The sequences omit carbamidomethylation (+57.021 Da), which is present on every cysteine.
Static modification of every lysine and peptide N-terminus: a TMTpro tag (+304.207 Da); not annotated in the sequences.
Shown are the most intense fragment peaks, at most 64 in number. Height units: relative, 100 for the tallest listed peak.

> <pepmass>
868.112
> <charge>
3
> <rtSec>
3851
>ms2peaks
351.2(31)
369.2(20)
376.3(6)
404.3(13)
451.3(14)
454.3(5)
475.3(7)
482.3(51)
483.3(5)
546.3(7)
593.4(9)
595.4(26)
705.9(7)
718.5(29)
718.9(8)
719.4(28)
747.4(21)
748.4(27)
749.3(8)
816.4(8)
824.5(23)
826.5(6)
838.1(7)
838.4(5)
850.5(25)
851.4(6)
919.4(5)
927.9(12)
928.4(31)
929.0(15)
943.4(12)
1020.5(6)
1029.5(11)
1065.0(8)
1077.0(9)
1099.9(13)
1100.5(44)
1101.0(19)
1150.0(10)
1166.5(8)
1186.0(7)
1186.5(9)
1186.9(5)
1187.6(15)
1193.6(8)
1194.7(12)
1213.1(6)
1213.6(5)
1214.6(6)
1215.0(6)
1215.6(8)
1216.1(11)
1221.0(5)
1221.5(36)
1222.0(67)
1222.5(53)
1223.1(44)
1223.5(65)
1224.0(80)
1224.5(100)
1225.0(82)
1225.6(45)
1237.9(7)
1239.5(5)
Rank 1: VAASDECESRPFCAPGLK - 0.90
Elemental formula: C99[13C]14H182N26[15N]4O35S2; Monoisotopic mass: 2601.3176 Da; Share of listed intensity explained: 17%; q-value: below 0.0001; Taxon: Streptomyces formicae; Residues the ladder does not order: S4-D5, E6-E8, S9-R10, P11-A14, P15-L17
Fragment assignments: 451.3 [y1] | 718.5 [y4] | 1193.6 [y8] | 718.9 [y10++] | 928.4 [y13++] | 1100.5 [y17++] | 404.3 [b1] | 546.3 [b3] | 748.4 [b5] | 1166.5 [b8] | 943.4 [b14++] | 1077.0 [b17++] | 376.3 [a1] | 749.3 [b5 isotope]

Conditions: The sample was prepared from Streptomyces formicae. Sample conditions: material: whole-cell biomass; medium: SFM agar; time: 5 days growth. Protease used: trypsin. Mass spectrometer Orbitrap Eclipse, fragmentation CID. Fragment m/z values are accurate only to about 0.5.